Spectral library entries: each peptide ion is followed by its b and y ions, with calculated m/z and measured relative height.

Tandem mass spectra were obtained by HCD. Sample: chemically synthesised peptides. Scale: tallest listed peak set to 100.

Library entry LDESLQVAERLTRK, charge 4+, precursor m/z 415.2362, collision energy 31
486.801 : 100 [y8^2+]
437.267 : 70 [y7^2+]
550.830 : 39 [y9^2+]
229.118 : 22 [b2]
445.193 : 19 [b4]
650.888 : 13 [y11^2+]
358.161 : 9 [b3]
147.113 : 8 [y1]
401.748 : 7 [y6^2+]
337.227 : 6 [y5^2+]
558.277 : 5 [b5]
607.372 : 5 [y10^2+]
517.346 : 2 [y4]
291.847 : 1 [y7^3+]
686.336 : 1 [b6]

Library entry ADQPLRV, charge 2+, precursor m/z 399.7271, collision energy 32
484.324 : 100 [y4]
612.383 : 18 [y5]
187.071 : 16 [b2]
274.187 : 12 [y2]
387.271 : 7 [y3]
727.410 : 5 [y6]
242.666 : 4 [y4^2+]
118.086 : 3 [y1]
315.130 : 3 [b3]

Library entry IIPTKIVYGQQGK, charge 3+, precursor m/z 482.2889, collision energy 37
680.336 : 100 [y6]
779.405 : 98 [y7]
517.273 : 83 [y5]
892.489 : 64 [y8]
332.193 : 34 [y3]
227.175 : 32 [b2]
204.134 : 24 [y2]
1020.584 : 20 [y9]
510.795 : 16 [y9^2+]
1121.631 : 12 [y10]
147.113 : 10 [y1]
609.846 : 10 [y11^2+]
561.319 : 8 [y10^2+]
460.251 : 7 [y4]
340.672 : 3 [y6^2+]